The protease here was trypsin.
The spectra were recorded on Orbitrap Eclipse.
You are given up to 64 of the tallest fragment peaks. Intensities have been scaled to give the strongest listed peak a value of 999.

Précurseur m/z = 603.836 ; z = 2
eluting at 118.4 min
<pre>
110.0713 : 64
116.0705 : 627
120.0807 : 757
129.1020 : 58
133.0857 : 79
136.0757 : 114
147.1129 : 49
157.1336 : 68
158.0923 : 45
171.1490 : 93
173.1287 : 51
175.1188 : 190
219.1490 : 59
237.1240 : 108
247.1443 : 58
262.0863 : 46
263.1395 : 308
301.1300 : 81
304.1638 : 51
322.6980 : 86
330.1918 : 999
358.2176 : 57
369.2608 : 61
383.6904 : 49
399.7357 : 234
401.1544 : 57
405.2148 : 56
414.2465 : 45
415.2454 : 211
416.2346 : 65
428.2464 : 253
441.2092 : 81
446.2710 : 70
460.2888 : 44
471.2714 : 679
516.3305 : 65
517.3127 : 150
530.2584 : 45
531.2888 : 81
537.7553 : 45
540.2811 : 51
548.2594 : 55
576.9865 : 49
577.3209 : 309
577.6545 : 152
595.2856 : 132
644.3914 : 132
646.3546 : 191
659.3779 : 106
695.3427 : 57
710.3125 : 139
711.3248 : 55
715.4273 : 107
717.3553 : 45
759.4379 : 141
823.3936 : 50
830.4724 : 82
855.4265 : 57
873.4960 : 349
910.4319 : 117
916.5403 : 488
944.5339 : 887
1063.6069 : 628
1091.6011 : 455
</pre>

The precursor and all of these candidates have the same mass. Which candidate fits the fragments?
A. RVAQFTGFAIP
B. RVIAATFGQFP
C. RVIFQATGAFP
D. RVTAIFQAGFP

C. Matching b and y ions: 2 for A, 7 for B, 11 for C and 4 for D.

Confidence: 99%
Explained peaks:
116.0705,y1+
120.0807,immonium F
263.1395,y2+
322.6980,b5++
358.2176,b6++
369.2608,b3+
399.7357,b7-H2O++
428.2464,b8-H2O++
516.3305,b4+
644.3914,b5+
715.4273,b6+
873.4960,b8+
916.5403,a9+
944.5339,b9+
1063.6069,a10+
1091.6011,b10+